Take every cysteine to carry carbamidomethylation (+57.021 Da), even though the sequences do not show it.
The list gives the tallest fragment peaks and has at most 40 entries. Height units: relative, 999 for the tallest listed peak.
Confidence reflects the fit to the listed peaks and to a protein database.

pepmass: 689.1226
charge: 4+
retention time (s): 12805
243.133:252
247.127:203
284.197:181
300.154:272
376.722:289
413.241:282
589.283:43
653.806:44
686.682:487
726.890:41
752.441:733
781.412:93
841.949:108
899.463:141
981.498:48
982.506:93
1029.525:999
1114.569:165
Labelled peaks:
ion	m/z
y18^2+	1029.525
y8	752.441
y18^3+	686.682
y8^2+	376.722
b4	413.241
GLE internal	300.154
LE internal	243.133
b3	284.197
y20^2+	1114.569
y16^2+	899.463
y15^2+	841.949
y13^2+	726.890
Hits:
* IGLELGLPYDMVYRHPFPGPGLGVR - 45%
* LGLELGLPYDMVYRHPFPGPGLGVR - 45%
Leucine and isoleucine cannot be told apart here.

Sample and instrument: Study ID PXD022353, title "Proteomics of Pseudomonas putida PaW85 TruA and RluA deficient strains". Derived from Pseudomonas putida KT2440. Conditions of this sample: strain: PaW85 (KT2440 isogenic); material: whole cells; genotype: wild type; medium: M9 glucose + casamino acids; time: mid-log phase. Protease: trypsin. Instrument: LTQ Orbitrap XL.